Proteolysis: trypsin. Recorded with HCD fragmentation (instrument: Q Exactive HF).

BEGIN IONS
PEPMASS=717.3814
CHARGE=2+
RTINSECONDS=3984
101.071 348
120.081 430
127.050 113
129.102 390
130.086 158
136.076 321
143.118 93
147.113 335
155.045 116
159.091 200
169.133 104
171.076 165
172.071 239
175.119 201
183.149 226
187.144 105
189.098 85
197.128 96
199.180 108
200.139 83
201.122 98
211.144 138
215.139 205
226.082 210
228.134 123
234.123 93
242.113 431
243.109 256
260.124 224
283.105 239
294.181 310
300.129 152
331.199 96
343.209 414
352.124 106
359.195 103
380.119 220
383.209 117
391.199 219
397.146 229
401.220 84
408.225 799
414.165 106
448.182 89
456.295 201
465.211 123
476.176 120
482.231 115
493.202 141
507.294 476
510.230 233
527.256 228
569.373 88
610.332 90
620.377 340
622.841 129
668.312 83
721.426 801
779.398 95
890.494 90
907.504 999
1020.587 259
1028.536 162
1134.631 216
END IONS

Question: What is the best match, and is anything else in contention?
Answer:
  GNQNLWTLVNFK [0.99]

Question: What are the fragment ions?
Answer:
147.113 y1
294.181 y2
408.225 y3
507.294 y4
620.377 y5
721.426 y6
907.504 y7
1020.587 y8
1134.631 y9
172.071 b2
300.129 b3
527.256 b5
129.102 y1-H2O
130.086 y1-NH3
391.199 y3-NH3
622.841 y10-H2O(2+)
155.045 b2-NH3
283.105 b3-NH3
397.146 b4-NH3
510.230 b5-NH3
187.144 internal TL-CO
197.128 internal TL-H2O
200.139 internal NL-CO
215.139 internal TL
228.134 internal NL
243.109 internal NQ
383.209 internal LWT-H2O
401.220 internal LWT
101.071 immonium Q
120.081 immonium F
159.091 immonium W